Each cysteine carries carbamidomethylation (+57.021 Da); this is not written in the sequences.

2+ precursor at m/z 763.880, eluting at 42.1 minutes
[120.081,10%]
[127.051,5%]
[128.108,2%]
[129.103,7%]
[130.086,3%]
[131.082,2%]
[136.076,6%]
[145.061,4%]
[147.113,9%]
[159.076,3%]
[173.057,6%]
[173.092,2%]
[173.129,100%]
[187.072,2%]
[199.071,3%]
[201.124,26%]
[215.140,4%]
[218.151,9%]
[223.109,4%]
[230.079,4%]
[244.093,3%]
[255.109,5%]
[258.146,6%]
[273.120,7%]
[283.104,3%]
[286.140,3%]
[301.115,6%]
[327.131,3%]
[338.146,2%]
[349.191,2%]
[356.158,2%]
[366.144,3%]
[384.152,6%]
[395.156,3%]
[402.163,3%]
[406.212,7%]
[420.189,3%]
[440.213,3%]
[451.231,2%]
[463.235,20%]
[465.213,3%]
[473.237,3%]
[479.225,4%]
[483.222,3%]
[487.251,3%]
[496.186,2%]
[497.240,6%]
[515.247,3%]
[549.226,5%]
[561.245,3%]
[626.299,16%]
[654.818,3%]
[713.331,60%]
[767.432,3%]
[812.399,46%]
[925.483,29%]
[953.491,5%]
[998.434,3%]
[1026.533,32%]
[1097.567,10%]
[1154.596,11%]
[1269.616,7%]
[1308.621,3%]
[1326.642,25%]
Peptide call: SLGN(deam)GATLVSYGGMAK
Estimated confidence: secure, 99%
Not ruled out: -
Molecular formula: C65H107N17O23S | Calculated mass: 1525.7446 Da | Bonds covered: 14 of 15 | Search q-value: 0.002 | Taxon: Gibberella zeae | Precursor neutral mass: 1525.745 Da
Assigned peaks: y1-H2O at 129.103, y1-NH3 at 130.086, immonium Y at 136.076, internal GN(deam)-CO at 145.061, y1 at 147.113, internal GN(deam) at 173.057, internal AT at 173.092, a2 at 173.129, b2 at 201.124, internal TL at 215.140, y2 at 218.151, internal GN(deam)G at 230.079, internal N(deam)GA at 244.093, b3 at 258.146, internal LGN(deam) at 286.140, internal GN(deam)GA at 301.115, y3 at 349.191, y4 at 406.212, y5 at 463.235, b6-H2O at 483.222, y6 at 626.299, y14-H2O²⁺ at 654.818, y7 at 713.331, y8 at 812.399, y9 at 925.483, y10 at 1026.533, y11 at 1097.567, y12 at 1154.596, y13 at 1269.616, y14-H2O at 1308.621, y14 at 1326.642

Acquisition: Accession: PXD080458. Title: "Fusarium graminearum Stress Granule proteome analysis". The sample was sourced from Fusarium graminearum. Recorded for this sample: extract: stress granule-enriched fraction. Cleaved with trypsin. MS/MS acquired on Q Exactive.